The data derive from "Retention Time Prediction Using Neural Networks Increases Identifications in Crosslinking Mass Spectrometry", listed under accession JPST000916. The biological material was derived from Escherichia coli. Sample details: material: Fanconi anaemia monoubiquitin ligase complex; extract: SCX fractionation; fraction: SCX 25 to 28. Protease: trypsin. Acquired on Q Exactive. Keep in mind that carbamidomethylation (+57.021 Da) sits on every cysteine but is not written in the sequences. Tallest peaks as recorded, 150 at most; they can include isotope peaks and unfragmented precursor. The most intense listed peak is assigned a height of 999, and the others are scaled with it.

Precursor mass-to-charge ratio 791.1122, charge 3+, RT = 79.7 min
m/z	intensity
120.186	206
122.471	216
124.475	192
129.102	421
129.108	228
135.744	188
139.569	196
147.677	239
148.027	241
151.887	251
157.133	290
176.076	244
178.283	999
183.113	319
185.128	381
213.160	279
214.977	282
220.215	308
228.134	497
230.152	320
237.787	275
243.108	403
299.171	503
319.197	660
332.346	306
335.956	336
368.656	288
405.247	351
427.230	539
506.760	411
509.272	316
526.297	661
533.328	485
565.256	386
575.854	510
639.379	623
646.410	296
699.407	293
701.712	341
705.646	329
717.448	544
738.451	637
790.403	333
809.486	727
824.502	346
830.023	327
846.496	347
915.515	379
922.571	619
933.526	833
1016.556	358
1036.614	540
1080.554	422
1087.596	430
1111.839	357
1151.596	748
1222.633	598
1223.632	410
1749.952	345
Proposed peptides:
  LANQVIVALNIAAM(+15.99)SEALTLATK: 0.99
PTMs: oxidation on M14
Calculated monoisotopic mass: 2370.3192 Da
Error: -1.9 ppm
Matched intensity: 60%
Backbone bonds with an ion: 18 of 22
Protein: 2-hydroxy-3-oxopropionate reductase (garR, P0ABQ2)
Location: 171-193
Species: Escherichia coli
Residues whose order the peaks leave open: L1-A2, T19-L20, A21-K23
Marked peaks: {"319.197": "y(3) +ATK", "533.328": "y(5) +TL", "646.410": "y(6) +L", "717.448": "y(7) +A", "846.496": "y(8) +E", "933.526": "y(9) +S", "1080.554": "y(10) +M(+15.99)", "1151.596": "y(11) +A", "1222.633": "y(12) +A", "185.128": "b(2) +LA", "299.171": "b(3) +N", "427.230": "b(4) +Q", "526.297": "b(5) +V", "639.379": "b(6) +I", "738.451": "b(7) +V", "809.486": "b(8) +A", "922.571": "b(9) +L", "1036.614": "b(10) +N", "129.102": "y(1)-H2O", "230.152": "y(2)-H2O", "915.515": "y(9)-H2O", "1016.556": "y(10)-CH4SO", "1087.596": "y(11)-CH4SO", "509.272": "b(5)-NH3", "157.133": "a(2)", "213.160": "internal VI", "228.134": "internal QV", "243.108": "internal NQ", "1223.632": "y(12) isotope"}